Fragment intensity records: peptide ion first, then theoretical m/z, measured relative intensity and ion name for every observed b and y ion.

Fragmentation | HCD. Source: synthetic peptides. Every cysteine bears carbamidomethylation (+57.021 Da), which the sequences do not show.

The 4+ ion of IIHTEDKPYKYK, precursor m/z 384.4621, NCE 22
310.176[1] y2
349.697[6] y5^2
364.234[2] b3
391.205[3] y9^3
413.745[4] y6^2
436.891[24] y10^3
463.578[1] b11^3
471.258[4] y7^2
474.586[100] y11^3
535.779[2] y8^2
586.303[16] y9^2
601.334[1] y4
654.833[4] y10^2
698.387[4] y5

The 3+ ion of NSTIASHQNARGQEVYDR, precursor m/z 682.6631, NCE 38
175.119[80] y1
202.082[29] b2
290.146[5] y2
303.130[10] b3
453.209[8] y3
547.273[5] y9^2
552.278[16] y4
604.294[13] y10^2
668.324[35] y11^2
681.320[5] y5
683.335[9] b13^2
736.853[31] y12^2
780.369[58] y13^2
815.888[100] y14^2
866.400[18] y7
872.430[37] y15^2
922.954[29] y16^2
966.470[7] y17^2

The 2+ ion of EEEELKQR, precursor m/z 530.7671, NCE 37
175.119[62] y1
259.092[55] b2
272.682[16] y4^2
303.178[78] y2
337.203[7] y5^2
401.725[25] y6^2
431.272[100] y3
466.246[9] y7^2
544.357[97] y4
673.399[75] y5
802.442[91] y6
931.484[12] y7

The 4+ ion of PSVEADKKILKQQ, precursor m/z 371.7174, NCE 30
147.076[62] y1
185.092[67] b2
258.661[2] y4^2
275.135[34] y2
284.160[61] b3
295.868[3] y7^3
323.519[4] b9^3
334.210[3] y8^3
357.889[10] y9^3
361.213[4] b10^3
379.250[6] y6^2
403.230[84] y3
403.912[9] b11^3
413.203[66] b4
428.232[28] b8^2
433.926[4] y11^3
443.298[37] y7^2
446.598[17] b12^3
462.937[8] y12^3
484.240[9] b5
484.774[14] b9^2
500.811[26] y8^2
516.314[52] y4
536.330[41] y9^2
541.316[7] b10^2
599.267[22] b6
600.851[100] y10^2
605.364[5] b11^2
629.398[27] y5
650.385[9] y11^2
727.362[6] b7
757.493[22] y6
855.457[3] b8
885.588[3] y7

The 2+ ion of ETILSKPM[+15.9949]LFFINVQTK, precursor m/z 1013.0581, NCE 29
147.113[12] y1
231.098[9] b2
248.160[14] y2
344.182[37] b3
376.219[16] y3
457.266[21] b4
544.298[12] b5
589.330[26] y5
677.365[9] y11^2
702.414[5] y6
741.413[16] y12^2
775.918[11] b13^2
784.929[11] y13^2
825.452[9] b14^2
841.471[23] y14^2
849.483[12] y7
948.537[9] y16^2
996.551[14] y8
1353.724[100] y11
1481.818[11] y12
1568.850[12] y13